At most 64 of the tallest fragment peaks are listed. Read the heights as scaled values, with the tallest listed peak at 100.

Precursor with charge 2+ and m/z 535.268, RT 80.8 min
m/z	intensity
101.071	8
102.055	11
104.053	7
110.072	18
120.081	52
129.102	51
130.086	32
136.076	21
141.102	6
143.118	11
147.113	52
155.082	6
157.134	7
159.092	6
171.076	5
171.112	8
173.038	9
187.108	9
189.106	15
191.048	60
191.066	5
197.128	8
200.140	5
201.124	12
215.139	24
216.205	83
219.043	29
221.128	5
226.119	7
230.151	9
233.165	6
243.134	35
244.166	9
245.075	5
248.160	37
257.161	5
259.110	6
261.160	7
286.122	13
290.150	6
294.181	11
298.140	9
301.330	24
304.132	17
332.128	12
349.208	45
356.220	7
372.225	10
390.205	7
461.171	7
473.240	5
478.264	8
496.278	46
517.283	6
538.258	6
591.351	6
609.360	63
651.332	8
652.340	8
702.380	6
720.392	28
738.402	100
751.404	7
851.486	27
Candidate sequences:
  DCIELFTTK (prob. 99%)
Chemical formula: C47H76N10O16S
Calculated mass: 1068.5161 Da
Protein: Ubiquitin carboxyl-terminal hydrolase 15 (Usp15, Q8R5H1)
Residues: 790-798
Organism: Mus musculus
Neutral mass: 1068.521 Da
Assignments: imm. E 102.055, imm. F 120.081, y(1)-H2O 129.102, y(1)-NH3 130.086, y(1) 147.113, a(2) 191.048, int. IE-CO 215.139, b(2) 219.043, y(2)-H2O 230.151, int. LF-CO 233.165, int. IE 243.134, y(2) 248.160, int. LF 261.160, a(3) 304.132, b(3) 332.128, y(3) 349.208, int. IEL 356.220, int. ELF 390.205, b(4) 461.171, y(4)-H2O 478.264, y(4) 496.278, y(5)-H2O 591.351, y(5) 609.360, y(6)-H2O 720.392, y(6) 738.402, y(7) 851.486

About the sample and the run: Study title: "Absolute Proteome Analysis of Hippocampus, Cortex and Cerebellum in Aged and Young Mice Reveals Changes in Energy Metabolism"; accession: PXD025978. Material from Mus musculus was analysed. Sample conditions: strain: C57BL/10J; extract: SDS lysate, MED FASP LysC and trypsin digest. Digestion enzyme: trypsin. Spectra were acquired by HCD fragmentation; the instrument was Q Exactive HF.